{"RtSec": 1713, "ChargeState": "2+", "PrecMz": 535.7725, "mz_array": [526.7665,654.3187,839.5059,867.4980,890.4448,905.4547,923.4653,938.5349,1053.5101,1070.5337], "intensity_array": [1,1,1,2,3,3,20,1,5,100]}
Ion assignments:
| m/z | ion |
|---|---|
| 526.7665 | p-H2O 2+ |
| 654.3187 | y6 |
| 890.4448 | y8-NH3 |
| 905.4547 | b8 |
| 1070.5337 | p |
Top hit: YPRSGTSRF
Probability: 0.90
Modified residues: none | Chemical formula: C47H71N15O14 | Monoisotopic mass: 1069.5305 Da | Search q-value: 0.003 | Protein match: Neuron navigator 3 (NAV3, Q8IVL0) | Protein positions: 763-771

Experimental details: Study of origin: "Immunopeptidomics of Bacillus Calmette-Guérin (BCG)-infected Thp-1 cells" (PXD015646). Experimental condition: organism: Homo sapiens infected with Mycobacterium bovis BCG; strain: THP-1; material: macrophage-like cells (PMA-differentiated); treatment: infection with BCG-GFP; extract: HLA class I-bound peptides (W6/32 immunoprecipitation); fraction: pooled even HPLC fractions. A protease was not used on the sample before the peptides were measured. Acquisition was done on Orbitrap Fusion Lumos.